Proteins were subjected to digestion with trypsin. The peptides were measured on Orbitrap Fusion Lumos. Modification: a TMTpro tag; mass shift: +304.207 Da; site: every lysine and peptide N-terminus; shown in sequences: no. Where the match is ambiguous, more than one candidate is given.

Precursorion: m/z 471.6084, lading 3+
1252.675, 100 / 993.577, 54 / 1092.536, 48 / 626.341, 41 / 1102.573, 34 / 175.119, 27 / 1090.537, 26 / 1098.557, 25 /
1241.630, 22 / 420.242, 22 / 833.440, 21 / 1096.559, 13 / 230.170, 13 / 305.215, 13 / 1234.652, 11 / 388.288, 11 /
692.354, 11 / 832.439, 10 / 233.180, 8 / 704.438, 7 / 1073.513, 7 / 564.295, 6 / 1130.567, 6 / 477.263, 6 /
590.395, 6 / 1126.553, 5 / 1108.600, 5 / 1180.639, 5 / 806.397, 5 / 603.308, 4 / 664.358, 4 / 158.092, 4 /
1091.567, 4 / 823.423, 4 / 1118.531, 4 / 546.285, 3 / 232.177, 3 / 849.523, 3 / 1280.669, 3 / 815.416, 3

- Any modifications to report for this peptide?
  No reportable modification.

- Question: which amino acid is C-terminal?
  The residue is arginine (R).

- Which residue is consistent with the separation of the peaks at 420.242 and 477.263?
  Spacing 57.021 -> glycine (G), residue mass 57.021.

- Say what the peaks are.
  y1 +R = 175.119, y5 = 849.523, y7 +GS = 993.577, b1 +D = 420.242, b2 +G = 477.263, b3 +S = 564.295, b5 +GA = 692.354, b6 +N = 806.397, y1-17 = 158.092, y2-17 = 590.395, y3-17 = 704.438, b3-18 = 546.285, b4-18 = 603.308, a5 = 664.358, cleaved tag = 305.215

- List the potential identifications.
  DGSGANKR
P(correct): 0.99
Other candidates: n/a

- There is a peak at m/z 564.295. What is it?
  Identity of m/z 564.295: b3 - the first 3 residues (DGS), charge 1+.

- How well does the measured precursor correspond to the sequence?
  The mass error is +0.4 ppm, as the calculated m/z is 471.6082.

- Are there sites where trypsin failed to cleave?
  1 missed: after K7.